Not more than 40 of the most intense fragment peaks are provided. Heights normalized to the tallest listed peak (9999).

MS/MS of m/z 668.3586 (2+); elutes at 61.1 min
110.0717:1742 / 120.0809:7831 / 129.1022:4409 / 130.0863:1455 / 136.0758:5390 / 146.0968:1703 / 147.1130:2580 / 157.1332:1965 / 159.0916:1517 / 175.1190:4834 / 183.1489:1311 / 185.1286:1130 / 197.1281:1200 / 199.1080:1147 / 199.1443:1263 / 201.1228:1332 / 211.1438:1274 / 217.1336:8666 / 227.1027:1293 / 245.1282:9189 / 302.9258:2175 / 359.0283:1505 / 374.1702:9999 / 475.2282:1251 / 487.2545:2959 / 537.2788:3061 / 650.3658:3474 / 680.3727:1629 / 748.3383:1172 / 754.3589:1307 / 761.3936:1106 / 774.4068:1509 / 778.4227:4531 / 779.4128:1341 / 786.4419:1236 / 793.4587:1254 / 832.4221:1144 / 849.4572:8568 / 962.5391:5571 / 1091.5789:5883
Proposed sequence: [Delta:H(2)C(2)]-FAELAQIYAQR, 85%
Modifications: an acetaldehyde adduct on the N-terminus
Precursor mass error: +3.3 ppm
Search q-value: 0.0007
From protein: Omega-amidase NIT2 (NIT2, Q9NQR4)
Measured neutral mass: 1334.703 Da
Residues whose order the peaks leave open: F1-A2, Y8-Q10
Labelled peaks: y1 175.12, y4 537.28, y5 650.37, y6 778.42, y7 849.46, y8 962.54, y9 1091.58, b2 245.13, b3 374.17, b4 487.25, y6-NH3 761.39, y7-NH3 832.42, a1 146.10, a2 217.13, internal LA-CO 157.13, internal LA 185.13, imm. F 120.08, imm. Y 136.08

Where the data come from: The sample was obtained from Homo sapiens. Conditions of this sample: extract: 3-10 kDa ultrafiltration fraction. Digest: trypsin. Instrument: Orbitrap Fusion Lumos (fragmentation by HCD).